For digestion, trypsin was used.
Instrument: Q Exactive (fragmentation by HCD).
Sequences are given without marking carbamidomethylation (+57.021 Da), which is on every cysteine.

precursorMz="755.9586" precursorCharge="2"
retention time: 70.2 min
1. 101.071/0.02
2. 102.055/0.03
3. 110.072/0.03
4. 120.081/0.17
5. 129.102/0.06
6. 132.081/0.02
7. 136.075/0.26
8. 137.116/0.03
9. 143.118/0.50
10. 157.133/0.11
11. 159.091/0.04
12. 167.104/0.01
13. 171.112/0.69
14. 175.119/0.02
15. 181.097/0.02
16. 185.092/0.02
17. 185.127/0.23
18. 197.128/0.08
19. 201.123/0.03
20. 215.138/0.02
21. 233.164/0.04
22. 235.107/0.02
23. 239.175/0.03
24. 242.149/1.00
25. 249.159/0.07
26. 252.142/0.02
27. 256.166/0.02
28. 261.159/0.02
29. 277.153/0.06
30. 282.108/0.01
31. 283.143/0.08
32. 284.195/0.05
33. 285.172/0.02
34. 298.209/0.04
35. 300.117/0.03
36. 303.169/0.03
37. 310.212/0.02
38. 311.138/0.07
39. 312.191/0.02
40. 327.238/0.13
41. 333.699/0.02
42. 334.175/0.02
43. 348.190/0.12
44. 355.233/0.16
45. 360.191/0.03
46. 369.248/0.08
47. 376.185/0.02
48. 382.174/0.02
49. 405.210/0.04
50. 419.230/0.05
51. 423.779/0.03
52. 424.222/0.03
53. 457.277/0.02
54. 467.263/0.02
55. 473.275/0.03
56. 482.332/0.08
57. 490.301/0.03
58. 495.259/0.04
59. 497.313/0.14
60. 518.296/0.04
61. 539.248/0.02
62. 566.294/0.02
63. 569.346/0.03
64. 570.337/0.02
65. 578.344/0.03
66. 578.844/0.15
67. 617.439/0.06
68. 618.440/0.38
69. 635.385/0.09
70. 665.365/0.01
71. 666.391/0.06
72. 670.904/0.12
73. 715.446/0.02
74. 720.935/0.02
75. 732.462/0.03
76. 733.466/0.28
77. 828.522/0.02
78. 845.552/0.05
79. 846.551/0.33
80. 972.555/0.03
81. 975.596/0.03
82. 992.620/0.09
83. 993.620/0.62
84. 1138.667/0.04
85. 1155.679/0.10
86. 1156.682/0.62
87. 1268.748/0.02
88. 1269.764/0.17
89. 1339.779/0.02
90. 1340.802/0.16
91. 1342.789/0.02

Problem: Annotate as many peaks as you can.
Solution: 242.15 (b3), 171.11 (b2), 993.62 (y8), 1156.68 (y9), 143.12 (a2), 618.44 (y5), 846.55 (y7), 733.47 (y6), 136.08 (immonium Y), 185.13 (y1), 120.08 (immonium F), 1269.76 (y10), 355.23 (b4), 1340.80 (y11), 578.84 (y9++), 497.31 (y8++), 327.24 (a4), 670.90 (y11++), 348.19 (int(ALY)), 635.39 (y10++), 369.25 (y3), 482.33 (y4), 283.14 (int(YF-CO)), 249.16 (int(LY-CO)), 311.14 (int(YF)), 277.15 (int(LY)), 284.20 (int(VAL)), 233.16 (int(FI-CO)), 298.21 (y2), 518.30 (b5), 495.26 (int(ALYF)), 1138.67 (y9-H2O), 490.30 (a5), 423.78 (y7++), 424.22 (int(LYF)), 252.14 (int(DK[Label:13C(6)15N(2)])), 376.19 (int(FID)), 539.25 (int(YFID)), 570.34 (y9-NH3++), 261.16 (int(FI)), 665.37 (b6)

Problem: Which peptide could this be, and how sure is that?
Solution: AVALYFIDK[Label:13C(6)15N(2)]LALR[Label:13C(6)15N(4)], 0.99

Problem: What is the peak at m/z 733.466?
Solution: It is y6 at m/z 733.466: the last 6 residues (DKLALR), charge 1+.

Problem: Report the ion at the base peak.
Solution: The ion at m/z 242.149 is b3, corresponding to the first 3 residues (AVA), charge 1+.

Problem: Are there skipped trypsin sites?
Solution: No missed sites.